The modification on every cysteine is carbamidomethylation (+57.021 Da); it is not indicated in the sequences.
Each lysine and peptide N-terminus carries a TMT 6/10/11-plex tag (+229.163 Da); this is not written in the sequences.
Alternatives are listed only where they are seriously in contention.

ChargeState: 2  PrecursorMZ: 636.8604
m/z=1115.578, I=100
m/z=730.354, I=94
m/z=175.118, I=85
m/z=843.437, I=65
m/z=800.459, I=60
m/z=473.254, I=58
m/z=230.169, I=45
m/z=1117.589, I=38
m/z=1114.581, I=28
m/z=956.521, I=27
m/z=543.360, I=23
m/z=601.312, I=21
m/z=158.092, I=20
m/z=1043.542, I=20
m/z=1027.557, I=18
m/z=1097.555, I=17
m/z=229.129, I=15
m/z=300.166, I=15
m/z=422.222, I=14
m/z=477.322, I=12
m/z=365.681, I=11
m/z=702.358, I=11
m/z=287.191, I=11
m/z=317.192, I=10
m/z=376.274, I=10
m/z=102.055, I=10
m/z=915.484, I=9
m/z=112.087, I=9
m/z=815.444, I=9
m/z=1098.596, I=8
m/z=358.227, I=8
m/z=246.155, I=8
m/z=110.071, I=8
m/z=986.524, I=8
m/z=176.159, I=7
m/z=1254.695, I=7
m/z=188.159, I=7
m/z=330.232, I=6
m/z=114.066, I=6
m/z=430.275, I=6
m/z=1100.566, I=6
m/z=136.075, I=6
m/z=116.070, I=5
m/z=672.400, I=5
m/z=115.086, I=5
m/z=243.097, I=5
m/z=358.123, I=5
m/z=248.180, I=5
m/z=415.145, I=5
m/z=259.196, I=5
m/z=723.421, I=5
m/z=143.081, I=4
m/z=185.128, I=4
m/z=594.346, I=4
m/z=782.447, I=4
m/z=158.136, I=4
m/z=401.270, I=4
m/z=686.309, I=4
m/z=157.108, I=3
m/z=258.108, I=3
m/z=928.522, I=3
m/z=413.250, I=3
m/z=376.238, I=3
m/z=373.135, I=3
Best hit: GADQEIIAAR [high]
Elemental formula: C51[13C]4H94N15[15N]O18
Share of listed intensity explained: 67%
Backbone bonds with an ion: 9 of 9
Observed mass: 1271.706 Da
Order taken from the database: none
Peak identities:
m/z=1115.578, I=100 unassigned
m/z=730.354, I=94 b_5
m/z=175.118, I=85 y_1
m/z=843.437, I=65 b_6
m/z=800.459, I=60 y_7
m/z=473.254, I=58 b_3
m/z=230.169, I=45 intact tag
m/z=1117.589, I=38 unassigned
m/z=1114.581, I=28 unassigned
m/z=956.521, I=27 b_7
m/z=543.360, I=23 y_5
m/z=601.312, I=21 b_4
m/z=158.092, I=20 y_1-NH3
m/z=1043.542, I=20 unassigned
m/z=1027.557, I=18 b_8
m/z=1097.555, I=17 unassigned
m/z=229.129, I=15 y_2-NH3
m/z=300.166, I=15 y_3-NH3
m/z=422.222, I=14 unassigned
m/z=477.322, I=12 unassigned
m/z=365.681, I=11 unassigned
m/z=702.358, I=11 a_5
m/z=287.191, I=11 b_1
m/z=317.192, I=10 y_3
m/z=376.274, I=10 unassigned
m/z=102.055, I=10 E immonium
m/z=915.484, I=9 y_8
m/z=112.087, I=9 R-NH3 immonium
m/z=815.444, I=9 a_6
m/z=1098.596, I=8 b_9
m/z=358.227, I=8 b_2
m/z=246.155, I=8 y_2
m/z=110.071, I=8 unassigned
m/z=986.524, I=8 y_9
m/z=176.159, I=7 unassigned
m/z=1254.695, I=7 unassigned
m/z=188.159, I=7 unassigned
m/z=330.232, I=6 a_2
m/z=114.066, I=6 unassigned
m/z=430.275, I=6 y_4
m/z=1100.566, I=6 unassigned
m/z=136.075, I=6 unassigned
m/z=116.070, I=5 unassigned
m/z=672.400, I=5 y_6
m/z=115.086, I=5 AA-CO internal
m/z=243.097, I=5 unassigned
m/z=358.123, I=5 unassigned
m/z=248.180, I=5 unassigned
m/z=415.145, I=5 unassigned
m/z=259.196, I=5 a_1
m/z=723.421, I=5 unassigned
m/z=143.081, I=4 AA internal
m/z=185.128, I=4 IA internal
m/z=594.346, I=4 unassigned
m/z=782.447, I=4 y_7-H2O
m/z=158.136, I=4 unassigned
m/z=401.270, I=4 unassigned
m/z=686.309, I=4 unassigned
m/z=157.108, I=3 y_1-H2O
m/z=258.108, I=3 QE internal
m/z=928.522, I=3 a_7
m/z=413.250, I=3 y_4-NH3
m/z=376.238, I=3 unassigned
m/z=373.135, I=3 DQE internal

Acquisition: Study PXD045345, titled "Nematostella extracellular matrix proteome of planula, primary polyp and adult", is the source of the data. This sample is of Nematostella vectensis origin. Experimental condition: material: decellularized mesoglea (extracellular matrix). The digestion used trypsin. Data acquired on Q Exactive.